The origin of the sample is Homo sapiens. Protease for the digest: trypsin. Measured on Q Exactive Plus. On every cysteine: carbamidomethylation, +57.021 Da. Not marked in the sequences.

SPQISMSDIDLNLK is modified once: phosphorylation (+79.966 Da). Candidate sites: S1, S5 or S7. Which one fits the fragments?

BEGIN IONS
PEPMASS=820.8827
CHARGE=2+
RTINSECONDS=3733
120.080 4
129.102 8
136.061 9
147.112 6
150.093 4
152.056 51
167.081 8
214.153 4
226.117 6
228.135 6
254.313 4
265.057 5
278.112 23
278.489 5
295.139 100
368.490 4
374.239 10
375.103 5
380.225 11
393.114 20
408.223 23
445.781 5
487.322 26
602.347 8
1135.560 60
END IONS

S1 carries the modification: S[+79.9663]PQISMSDIDLNLK. Agreement with b2 at 265.057, b3 at 393.114 and y10 at 1135.560 is found for S1 but not for S5. The observation of b2 at 265.057, b3 at 393.114 and y10 at 1135.560 is consistent with S1 and inconsistent with S7.

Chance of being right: 0.99
Peaks accounted for: 295.139 -> b3-H3PO4 | 1135.560 -> y10 | 487.322 -> y4 | 408.223 -> b4-H3PO4 | 393.114 -> b3 | 374.239 -> y3 | 602.347 -> y5 | 129.102 -> y1-H2O | 167.081 -> b2-H3PO4 | 147.112 -> y1 | 226.117 -> internal PQ | 265.057 -> b2 | 375.103 -> b3-H2O